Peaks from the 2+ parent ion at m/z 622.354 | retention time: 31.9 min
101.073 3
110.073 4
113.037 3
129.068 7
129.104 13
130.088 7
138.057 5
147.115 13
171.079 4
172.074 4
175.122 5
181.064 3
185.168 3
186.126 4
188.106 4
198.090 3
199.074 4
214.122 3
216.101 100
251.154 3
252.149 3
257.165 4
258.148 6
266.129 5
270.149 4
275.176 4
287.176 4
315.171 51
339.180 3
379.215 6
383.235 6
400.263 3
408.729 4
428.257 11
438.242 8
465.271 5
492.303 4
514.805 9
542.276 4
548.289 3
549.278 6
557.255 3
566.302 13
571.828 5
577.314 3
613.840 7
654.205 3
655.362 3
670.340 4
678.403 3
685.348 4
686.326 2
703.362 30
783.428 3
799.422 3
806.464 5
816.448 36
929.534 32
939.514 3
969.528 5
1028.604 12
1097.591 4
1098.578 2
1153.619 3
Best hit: TNVILHQYQK
Probability correct: 99%
Alternatives: n/a
Modifications: none
Calculated mass: 1242.6721 Da
Explained intensity: 85%
Protein: Large ribosomal subunit protein bL25 (ctc, A0A1D2L6R4)
Protein positions: 70-79
Precursor neutral mass: 1242.693 Da
Order taken from the database: none
Interpreted peaks:
  101.073 Imm-Q
  110.073 Imm-H
  129.104 y1-H2O
  130.088 y1-NH3
  147.115 y1
  186.126 int. NV-CO
  188.106 a2
  198.090 b2-H2O
  199.074 b2-NH3
  214.122 int. NV
  216.101 b2
  251.154 int. LH
  257.165 y2-H2O
  258.148 y2-NH3
  266.129 int. HQ
  275.176 y2
  287.176 a3
  315.171 b3
  379.215 int. LHQ
  400.263 a4
  408.729 y6(2+)
  428.257 b4
  438.242 y3
  465.271 y7(2+)
  492.303 int. ILHQ
  514.805 y8(2+)
  542.276 int. LHQY
  548.289 y4-H2O
  549.278 y4-NH3
  557.255 int. HQYQ
  566.302 y4
  571.828 y9(2+)
  613.840 parent-NH3(2+)
  678.403 b6
  703.362 y5
  799.422 y6-NH3
  806.464 b7
  816.448 y6
  929.534 y7
  969.528 b8
  1028.604 y8
  1097.591 b9

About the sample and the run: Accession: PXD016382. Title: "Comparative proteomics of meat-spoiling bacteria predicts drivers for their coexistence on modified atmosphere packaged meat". Conditions of this sample: material: bacterial cells; medium: meat simulation medium; time: exponential growth phase. Protease for the digest: trypsin. Run on Q Exactive HF-X, fragmented with HCD.